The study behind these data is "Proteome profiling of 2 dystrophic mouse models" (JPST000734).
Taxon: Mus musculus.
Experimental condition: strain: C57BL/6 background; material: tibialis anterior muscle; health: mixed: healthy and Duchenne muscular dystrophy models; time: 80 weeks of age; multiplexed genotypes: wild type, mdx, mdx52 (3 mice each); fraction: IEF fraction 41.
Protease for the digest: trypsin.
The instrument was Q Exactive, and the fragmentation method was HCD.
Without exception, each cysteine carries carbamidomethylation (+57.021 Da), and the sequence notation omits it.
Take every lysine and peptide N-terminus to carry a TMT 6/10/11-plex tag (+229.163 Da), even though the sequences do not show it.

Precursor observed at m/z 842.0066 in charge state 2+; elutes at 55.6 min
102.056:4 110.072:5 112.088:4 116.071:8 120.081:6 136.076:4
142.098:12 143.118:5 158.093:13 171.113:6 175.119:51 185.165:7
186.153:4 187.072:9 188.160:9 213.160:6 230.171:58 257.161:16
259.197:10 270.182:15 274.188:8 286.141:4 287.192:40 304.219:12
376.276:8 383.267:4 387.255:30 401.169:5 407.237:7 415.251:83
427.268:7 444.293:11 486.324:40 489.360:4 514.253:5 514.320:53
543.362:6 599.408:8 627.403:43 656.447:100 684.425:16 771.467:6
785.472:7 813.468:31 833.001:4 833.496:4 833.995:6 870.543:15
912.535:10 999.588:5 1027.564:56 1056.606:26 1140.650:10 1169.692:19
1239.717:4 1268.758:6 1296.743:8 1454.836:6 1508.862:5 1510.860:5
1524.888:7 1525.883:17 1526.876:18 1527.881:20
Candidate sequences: {"GQVLGEVDLVGIVR": "99%"}
Modifications: only the fixed ones
Chemical formula: C72[13C]4H132N19[15N]O22
Mass error: +3.4 ppm
Matched intensity: 84%
Cleavages seen: 13 of 13
From protein: Surfeit locus protein 1 (Surf1, P09925)
Organism: Mus musculus
Precursor neutral mass: 1681.999 Da
Order not shown by the fragments: none
Labelled peaks:
102.056:4[Imm-E] 110.072:5[?] 112.088:4[Imm-R-NH3] 116.071:8[?] 120.081:6[?] 136.076:4[?]
142.098:12[?] 143.118:5[int(LG-CO)] 158.093:13[y1-NH3] 171.113:6[int(LG)] 175.119:51[y1] 185.165:7[int(VL-CO)]
186.153:4[?] 187.072:9[int(GE)] 188.160:9[?] 213.160:6[int(VL)] 230.171:58[tag ion] 257.161:16[y2-NH3]
259.197:10[a1] 270.182:15[int(VLG)] 274.188:8[y2] 286.141:4[int(GEV)] 287.192:40[b1] 304.219:12[?]
376.276:8[?] 383.267:4[int(LVGI)] 387.255:30[a2] 401.169:5[int(GEVD)] 407.237:7[?] 415.251:83[b2]
427.268:7[y4-NH3] 444.293:11[y4] 486.324:40[a3] 489.360:4[?] 514.253:5[?] 514.320:53[b3]
543.362:6[y5] 599.408:8[a4] 627.403:43[b4] 656.447:100[y6] 684.425:16[b5] 771.467:6[y7]
785.472:7[a6] 813.468:31[b6] 833.001:4[parent-H2O(2+)] 833.496:4[parent-NH3(2+)] 833.995:6[parent-NH3(2+) iso1] 870.543:15[y8]
912.535:10[b7] 999.588:5[y9] 1027.564:56[b8] 1056.606:26[y10] 1140.650:10[b9] 1169.692:19[y11]
1239.717:4[b10] 1268.758:6[y12] 1296.743:8[b11] 1454.836:6[?] 1508.862:5[?] 1510.860:5[?]
1524.888:7[?] 1525.883:17[?] 1526.876:18[?] 1527.881:20[?]